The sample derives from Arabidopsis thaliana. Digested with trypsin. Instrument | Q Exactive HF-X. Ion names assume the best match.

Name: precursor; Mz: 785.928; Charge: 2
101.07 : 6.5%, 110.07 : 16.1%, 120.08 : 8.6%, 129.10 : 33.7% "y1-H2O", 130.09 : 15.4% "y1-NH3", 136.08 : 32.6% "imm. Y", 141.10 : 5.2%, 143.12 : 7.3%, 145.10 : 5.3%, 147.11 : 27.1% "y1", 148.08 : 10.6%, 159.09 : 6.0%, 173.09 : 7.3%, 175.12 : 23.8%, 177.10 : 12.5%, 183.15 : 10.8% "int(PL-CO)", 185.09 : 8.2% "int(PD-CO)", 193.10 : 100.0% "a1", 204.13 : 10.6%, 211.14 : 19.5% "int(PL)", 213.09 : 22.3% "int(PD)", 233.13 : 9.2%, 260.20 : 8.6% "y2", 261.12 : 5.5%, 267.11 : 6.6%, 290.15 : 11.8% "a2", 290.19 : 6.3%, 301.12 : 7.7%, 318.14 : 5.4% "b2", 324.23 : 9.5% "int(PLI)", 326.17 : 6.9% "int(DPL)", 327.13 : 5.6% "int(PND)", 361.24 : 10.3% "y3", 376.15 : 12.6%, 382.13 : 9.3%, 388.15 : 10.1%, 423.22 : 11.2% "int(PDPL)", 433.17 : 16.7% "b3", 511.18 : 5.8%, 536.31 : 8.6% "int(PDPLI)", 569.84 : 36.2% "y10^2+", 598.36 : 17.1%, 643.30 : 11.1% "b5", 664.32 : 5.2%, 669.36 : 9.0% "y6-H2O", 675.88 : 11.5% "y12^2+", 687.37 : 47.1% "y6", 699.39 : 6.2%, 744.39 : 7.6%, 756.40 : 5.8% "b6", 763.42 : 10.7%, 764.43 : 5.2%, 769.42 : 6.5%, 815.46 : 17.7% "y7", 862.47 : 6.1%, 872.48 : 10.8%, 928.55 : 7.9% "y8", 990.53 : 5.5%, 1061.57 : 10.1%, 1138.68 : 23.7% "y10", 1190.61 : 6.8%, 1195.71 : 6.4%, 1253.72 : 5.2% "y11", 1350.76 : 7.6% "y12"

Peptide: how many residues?
Peptide length = 13 residues.

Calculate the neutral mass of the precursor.
The expression (m/z − 1.00728) × 2 evaluates to 1569.841 Da.

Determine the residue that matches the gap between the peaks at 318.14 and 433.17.
Measured gap 115.03 versus residue mass 115.03: a match to aspartate (D).

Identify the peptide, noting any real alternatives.
[+57.0215]-YPDPLIKPNDTIK (85%)

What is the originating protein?
Small ribosomal subunit protein eS4z (RPS4A, Q93VH9), residues 149 to 161 (other genes whose proteins hold it: 9).

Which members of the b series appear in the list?
b2, b3, b5 and b6.